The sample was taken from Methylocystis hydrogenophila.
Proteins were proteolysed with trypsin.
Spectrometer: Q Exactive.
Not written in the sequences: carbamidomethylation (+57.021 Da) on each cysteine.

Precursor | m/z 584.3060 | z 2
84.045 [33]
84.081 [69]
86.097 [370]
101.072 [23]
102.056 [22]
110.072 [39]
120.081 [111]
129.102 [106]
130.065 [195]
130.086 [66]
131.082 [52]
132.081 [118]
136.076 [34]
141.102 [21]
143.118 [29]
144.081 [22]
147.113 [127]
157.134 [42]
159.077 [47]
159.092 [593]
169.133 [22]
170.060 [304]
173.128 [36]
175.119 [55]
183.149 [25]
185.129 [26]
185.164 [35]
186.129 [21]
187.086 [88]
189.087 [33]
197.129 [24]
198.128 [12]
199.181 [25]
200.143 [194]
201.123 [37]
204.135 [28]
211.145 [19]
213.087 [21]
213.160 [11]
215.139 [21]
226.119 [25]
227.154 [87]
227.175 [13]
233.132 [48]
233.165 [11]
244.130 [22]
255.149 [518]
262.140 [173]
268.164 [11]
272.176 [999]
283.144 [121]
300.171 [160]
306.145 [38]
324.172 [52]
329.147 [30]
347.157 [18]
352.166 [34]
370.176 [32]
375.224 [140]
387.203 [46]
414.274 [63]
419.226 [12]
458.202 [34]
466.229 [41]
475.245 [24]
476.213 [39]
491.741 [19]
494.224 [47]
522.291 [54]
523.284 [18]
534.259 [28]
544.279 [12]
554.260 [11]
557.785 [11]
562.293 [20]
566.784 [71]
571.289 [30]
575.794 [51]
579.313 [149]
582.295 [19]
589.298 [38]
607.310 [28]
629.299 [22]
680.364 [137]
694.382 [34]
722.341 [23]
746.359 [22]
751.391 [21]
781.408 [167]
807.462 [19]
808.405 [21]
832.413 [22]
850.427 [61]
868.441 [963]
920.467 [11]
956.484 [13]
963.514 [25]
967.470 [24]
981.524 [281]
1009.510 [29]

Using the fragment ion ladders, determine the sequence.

Converting the precursor at m/z 584.3060 (2+) to neutral mass gives 1166.597 Da.

From a start of water plus a proton (19.018), the y ions read from the C-terminal end:
y1 147.113: +128.095 = K
y2 262.140: +115.027 = D
y3 375.224: +113.084 = L/I
y4 522.291: +147.067 = F
y5 579.313: +57.022 = G
y6 680.364: +101.051 = T
y7 781.408: +101.044 = T
y8 868.441: +87.033 = S
y9 981.524: +113.083 = L/I
Mass difference, last y ion to MH+: 186.08 = W

b-ion series, N-terminus onward, starting at 1.007 (a proton):
b2 300.171: +299.164 = possibly L/I + W (order not shown)
b3 387.203: +87.032 = S
b5 589.298: +202.095 = possibly A + M, or T + T (order not shown)

WLSTTGFLDK, calculated mass 1166.597 Da, is the peptide that was matched. Caveat: nothing in these steps tells L from I.

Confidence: 99%
Fragment annotation: 84.081 immonium K-NH3, 86.097 immonium L/I, 120.081 immonium F, 129.102 y1-H2O, 130.086 y1-NH3, 131.082 internal TG-CO, 147.113 y1, 159.077 internal TG, 159.092 immonium W, 173.128 internal LS-CO, 189.087 internal ST, 201.123 internal LS, 244.130 y2-H2O, 262.140 y2, 272.176 a2, 300.171 b2, 306.145 internal TGF, 347.157 internal STTG, 375.224 y3, 387.203 b3, 419.226 internal TGFL, 522.291 y4, 571.289 b5-H2O, 575.794 parent-NH3^2, 579.313 y5, 589.298 b5, 680.364 y6, 781.408 y7, 850.427 y8-H2O, 868.441 y8, 963.514 y9-H2O, 981.524 y9